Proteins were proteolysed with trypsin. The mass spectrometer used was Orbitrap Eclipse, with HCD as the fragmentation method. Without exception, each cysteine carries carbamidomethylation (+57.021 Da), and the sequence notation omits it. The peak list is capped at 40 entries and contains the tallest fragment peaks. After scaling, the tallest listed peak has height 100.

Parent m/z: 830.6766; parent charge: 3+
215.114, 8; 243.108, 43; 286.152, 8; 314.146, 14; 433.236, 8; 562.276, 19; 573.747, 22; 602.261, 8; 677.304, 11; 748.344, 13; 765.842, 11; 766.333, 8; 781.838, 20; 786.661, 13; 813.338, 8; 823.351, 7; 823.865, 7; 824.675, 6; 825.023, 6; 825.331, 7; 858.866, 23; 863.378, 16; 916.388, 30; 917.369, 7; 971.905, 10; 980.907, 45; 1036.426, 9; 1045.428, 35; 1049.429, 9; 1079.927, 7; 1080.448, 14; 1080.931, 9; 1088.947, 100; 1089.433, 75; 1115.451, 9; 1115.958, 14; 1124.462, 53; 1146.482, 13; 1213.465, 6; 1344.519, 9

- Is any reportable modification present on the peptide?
  No reportable modification.

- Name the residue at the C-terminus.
  K (lysine).

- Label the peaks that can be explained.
  215.114 → a3
243.108 → b3
286.152 → a4
314.146 → b4
433.236 → y4
562.276 → y5
573.747 → y11^2
602.261 → y12^2
677.304 → y6
748.344 → y7
765.842 → y15^2
823.351 → y16^2
824.675 → p-18^3
858.866 → y17^2
863.378 → y8
916.388 → y18^2
971.905 → y19-18^2
980.907 → y19^2
1036.426 → y20-18^2
1045.428 → y20^2
1049.429 → y10
1079.927 → y21-18^2
1080.448 → y21-17^2
1088.947 → y21^2
1115.451 → y22-18^2
1115.958 → y22-17^2
1124.462 → y22^2
1146.482 → y11
1213.465 → b12-17
1344.519 → b14

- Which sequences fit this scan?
  GGQASEEDADRNGGPGEDADEGQTK
Confidence: 0.99
Not ruled out: nothing close

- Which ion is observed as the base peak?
  The peak at m/z 1088.947 is y21^2: the last 21 residues (SEEDADRNGGPGEDADEGQTK), charge 2+.

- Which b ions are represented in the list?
  b3, b4 and b14.